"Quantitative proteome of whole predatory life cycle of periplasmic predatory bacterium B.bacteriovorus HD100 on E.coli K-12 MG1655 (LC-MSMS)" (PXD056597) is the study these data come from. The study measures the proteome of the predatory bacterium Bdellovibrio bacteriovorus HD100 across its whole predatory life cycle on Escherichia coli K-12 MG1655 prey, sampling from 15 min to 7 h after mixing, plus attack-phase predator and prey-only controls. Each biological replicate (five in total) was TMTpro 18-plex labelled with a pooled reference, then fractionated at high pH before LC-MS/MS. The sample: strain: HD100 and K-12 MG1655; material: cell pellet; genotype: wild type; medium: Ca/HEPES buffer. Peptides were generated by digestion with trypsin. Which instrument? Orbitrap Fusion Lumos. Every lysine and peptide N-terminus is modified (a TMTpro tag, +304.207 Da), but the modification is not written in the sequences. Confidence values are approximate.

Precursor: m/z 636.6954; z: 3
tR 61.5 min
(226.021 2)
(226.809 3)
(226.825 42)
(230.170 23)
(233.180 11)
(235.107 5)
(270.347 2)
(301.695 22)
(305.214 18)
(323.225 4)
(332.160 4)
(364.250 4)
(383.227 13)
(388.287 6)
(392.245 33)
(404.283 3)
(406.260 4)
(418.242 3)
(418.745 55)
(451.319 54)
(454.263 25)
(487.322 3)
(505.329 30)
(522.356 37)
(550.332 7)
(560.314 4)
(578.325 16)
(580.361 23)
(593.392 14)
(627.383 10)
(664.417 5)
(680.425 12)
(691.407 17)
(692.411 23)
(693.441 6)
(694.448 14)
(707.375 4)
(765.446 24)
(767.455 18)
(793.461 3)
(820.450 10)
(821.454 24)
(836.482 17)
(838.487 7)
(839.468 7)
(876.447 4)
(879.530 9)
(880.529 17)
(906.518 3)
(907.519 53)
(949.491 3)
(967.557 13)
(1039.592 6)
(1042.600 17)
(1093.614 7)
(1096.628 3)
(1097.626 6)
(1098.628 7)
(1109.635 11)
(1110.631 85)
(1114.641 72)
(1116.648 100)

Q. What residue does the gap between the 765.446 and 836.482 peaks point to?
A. With a residue mass of 71.037, alanine (A) matches the gap of 71.036.

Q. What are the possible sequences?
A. TVPYAAYASSAAK
How sure: almost certain, 99%

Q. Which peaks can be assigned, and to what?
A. 451.319 y1, 522.356 y2, 593.392 y3, 680.425 y4, 767.455 y5, 838.487 y6, 406.260 b1, 505.329 b2, 765.446 b4, 836.482 b5, 907.519 b6, 487.322 b2-H2O, 879.530 a6, 332.160 int(PYA), 305.214 cleaved tag

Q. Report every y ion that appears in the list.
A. y1, y2, y3, y4, y5 and y6.